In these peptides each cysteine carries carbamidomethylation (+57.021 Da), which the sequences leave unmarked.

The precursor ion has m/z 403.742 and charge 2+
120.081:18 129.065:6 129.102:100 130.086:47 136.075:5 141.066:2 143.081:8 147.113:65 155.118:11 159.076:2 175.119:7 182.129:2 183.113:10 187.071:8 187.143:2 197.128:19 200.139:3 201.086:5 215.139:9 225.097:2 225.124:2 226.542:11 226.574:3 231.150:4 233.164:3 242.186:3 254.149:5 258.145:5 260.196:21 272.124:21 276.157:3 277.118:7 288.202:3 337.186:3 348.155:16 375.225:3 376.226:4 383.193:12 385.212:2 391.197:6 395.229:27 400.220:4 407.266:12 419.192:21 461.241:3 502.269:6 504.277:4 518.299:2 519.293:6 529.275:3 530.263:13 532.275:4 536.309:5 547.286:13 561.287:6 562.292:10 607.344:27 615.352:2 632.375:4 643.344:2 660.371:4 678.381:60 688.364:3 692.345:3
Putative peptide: KAAEFIK
Certainty: confident
Backbone bonds with an ion: 6 of 6; Source protein: Purine nucleoside phosphorylase (CBS1_08990, A0ABX5QTJ5); Taxon: Fervidobacterium changbaicum; Neutral mass: 805.469 Da
Peaks accounted for: 147.113 [y1] | 260.196 [y2] | 407.266 [y3] | 536.309 [y4] | 607.344 [y5] | 678.381 [y6] | 200.139 [b2] | 400.220 [b4] | 547.286 [b5] | 660.371 [b6] | 129.102 [y1-H2O] | 130.086 [y1-NH3] | 242.186 [y2-H2O] | 518.299 [y4-H2O] | 182.129 [b2-H2O] | 183.113 [b2-NH3] | 254.149 [b3-NH3] | 383.193 [b4-NH3] | 529.275 [b5-H2O] | 530.263 [b5-NH3] | 643.344 [b6-NH3] | 519.293 [a5] | 632.375 [a6] | 395.229 [parent-NH3++] | 143.081 [AA internal] | 201.086 [AE internal] | 272.124 [AAE internal] | 277.118 [EF internal] | 348.155 [AEF internal] | 419.192 [AAEF internal] | 461.241 [AEFI internal] | 120.081 [F immonium]

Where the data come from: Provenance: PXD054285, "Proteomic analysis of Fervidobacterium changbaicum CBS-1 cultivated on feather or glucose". In terms of species, the sample is from Fervidobacterium changbaicum. Bead-beating protein extraction, short SDS-PAGE migration, single band excision, cysteine alkylation, trypsin digestion; Exploris 480 data-dependent acquisition, label-free spectral counting. The sample: strain: CBS-1; genome: CP026721. Cleavage enzyme: trypsin. Analysis was carried out on Orbitrap Exploris 480.